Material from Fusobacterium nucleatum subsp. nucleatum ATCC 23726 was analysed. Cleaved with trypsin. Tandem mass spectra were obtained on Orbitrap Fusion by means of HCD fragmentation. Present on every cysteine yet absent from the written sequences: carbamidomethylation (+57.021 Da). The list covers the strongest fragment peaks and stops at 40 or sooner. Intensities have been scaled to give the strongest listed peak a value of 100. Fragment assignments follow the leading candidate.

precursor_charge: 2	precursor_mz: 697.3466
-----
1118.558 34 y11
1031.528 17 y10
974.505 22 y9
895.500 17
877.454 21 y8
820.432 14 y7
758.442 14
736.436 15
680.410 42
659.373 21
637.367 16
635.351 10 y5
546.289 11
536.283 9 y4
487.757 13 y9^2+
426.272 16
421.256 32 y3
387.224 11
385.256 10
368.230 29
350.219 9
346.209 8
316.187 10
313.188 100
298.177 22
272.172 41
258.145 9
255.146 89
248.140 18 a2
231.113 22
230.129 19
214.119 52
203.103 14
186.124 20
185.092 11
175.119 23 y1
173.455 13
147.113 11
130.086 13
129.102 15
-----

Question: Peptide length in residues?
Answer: Residues: 13.

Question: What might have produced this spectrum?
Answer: QFSGPGGQVDFVR
Posterior probability: 99%
Probable co-eluting peptide: TTLALHVIAEAQK (2+, m/z 697.90): 147.113 [y1], 203.103 [b2], 316.187 [b3], 346.209 [y3], 387.224 [b4], 546.289 [y5], 637.367 [b6], 659.373 [y6], 736.436 [b7], 758.442 [y7], 895.500 [y8]